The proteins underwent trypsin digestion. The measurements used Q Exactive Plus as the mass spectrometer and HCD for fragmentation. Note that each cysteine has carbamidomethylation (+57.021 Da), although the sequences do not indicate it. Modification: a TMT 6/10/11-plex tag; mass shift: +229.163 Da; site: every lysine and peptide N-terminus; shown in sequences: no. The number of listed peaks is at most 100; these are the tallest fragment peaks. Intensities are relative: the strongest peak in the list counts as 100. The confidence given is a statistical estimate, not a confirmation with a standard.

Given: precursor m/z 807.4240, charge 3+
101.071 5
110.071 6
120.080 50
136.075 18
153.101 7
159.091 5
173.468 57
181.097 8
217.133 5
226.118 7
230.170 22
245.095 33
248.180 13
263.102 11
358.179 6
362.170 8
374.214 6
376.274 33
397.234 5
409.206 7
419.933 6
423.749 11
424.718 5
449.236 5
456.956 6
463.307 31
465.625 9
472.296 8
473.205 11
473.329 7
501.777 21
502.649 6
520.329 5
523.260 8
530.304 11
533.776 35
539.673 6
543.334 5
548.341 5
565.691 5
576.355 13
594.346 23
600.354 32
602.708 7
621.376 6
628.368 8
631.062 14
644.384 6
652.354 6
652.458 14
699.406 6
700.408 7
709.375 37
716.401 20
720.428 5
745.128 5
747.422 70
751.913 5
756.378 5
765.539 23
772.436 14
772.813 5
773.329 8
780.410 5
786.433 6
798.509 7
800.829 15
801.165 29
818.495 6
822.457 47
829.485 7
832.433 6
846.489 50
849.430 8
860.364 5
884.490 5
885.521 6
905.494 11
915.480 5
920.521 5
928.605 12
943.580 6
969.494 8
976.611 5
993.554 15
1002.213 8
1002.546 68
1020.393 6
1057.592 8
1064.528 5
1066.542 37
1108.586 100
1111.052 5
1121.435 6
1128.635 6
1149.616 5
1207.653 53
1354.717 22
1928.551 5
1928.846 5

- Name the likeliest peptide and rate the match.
  LEQFVFDVFPM(ox)LDMSK
Certainty: 0.99

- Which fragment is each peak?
  376.274,y1
463.307,y2
594.346,y3
709.375,y4
822.457,y5
969.494,y6
1066.542,y7
533.776,y7++
472.296,b2
600.354,b3
747.422,b4
846.489,b5
993.554,b6
1108.586,b7
1207.653,b8
1354.717,b9
905.494,y6-CH4SO
1002.546,y7-CH4SO
501.777,y7-CH4SO++
1149.616,y8-CH4SO
818.495,a5
245.095,internal PM(ox)
263.102,internal FD
358.179,internal PM(ox)L
362.170,internal VFD
473.205,internal PM(ox)LD
101.071,Q immonium
120.080,F immonium
230.170,whole tag

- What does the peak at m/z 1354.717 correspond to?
  The ion at m/z 1354.717 is b9, corresponding to the first 9 residues (LEQFVFDVF), charge 1+.